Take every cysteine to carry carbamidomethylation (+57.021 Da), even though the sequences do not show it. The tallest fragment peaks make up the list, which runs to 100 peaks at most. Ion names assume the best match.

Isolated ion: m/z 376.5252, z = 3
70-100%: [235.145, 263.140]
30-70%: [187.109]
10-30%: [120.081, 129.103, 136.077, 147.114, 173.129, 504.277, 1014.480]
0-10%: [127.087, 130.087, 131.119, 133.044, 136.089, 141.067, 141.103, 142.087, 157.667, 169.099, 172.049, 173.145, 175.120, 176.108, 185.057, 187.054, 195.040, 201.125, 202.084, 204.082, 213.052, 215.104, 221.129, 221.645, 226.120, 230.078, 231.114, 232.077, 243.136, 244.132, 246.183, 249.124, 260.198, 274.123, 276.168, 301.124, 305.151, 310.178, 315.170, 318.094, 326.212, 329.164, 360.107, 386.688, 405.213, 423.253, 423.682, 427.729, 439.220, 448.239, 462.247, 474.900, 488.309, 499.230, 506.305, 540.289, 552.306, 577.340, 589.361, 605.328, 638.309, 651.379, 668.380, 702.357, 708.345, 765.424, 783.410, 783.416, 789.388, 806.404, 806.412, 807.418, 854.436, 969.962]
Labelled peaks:
y(1) +K	147.114
y(2) +V	246.183
y(4) +YM	540.289
y(5) +K	668.380
y(6) +N[Deamidated]	783.410
y(7) +A	854.436
y(7)^2+	427.729
y(8) +C	1014.480
b(2) +IC	274.123
y(1)-18	129.103
y(1)-17	130.087
y(8)-17^2+	499.230
C(cam) immonium	133.044
Y immonium	136.077
Match: ICAN[Deamidated]KYMVK (good)
Modifications: deamidation on N4 | Precursor error: +2.0 ppm | Intensity explained: 19% | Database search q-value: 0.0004 | Measured neutral mass: 1126.554 Da

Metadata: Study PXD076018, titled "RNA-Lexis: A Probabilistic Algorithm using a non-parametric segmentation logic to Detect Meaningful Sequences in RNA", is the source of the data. The sample under study is from Homo sapiens. Protease: trypsin. Mass spectrometer used: Orbitrap Exploris 480. Fragment peaks have been charge-reduced to 1+ wherever their charge could be determined.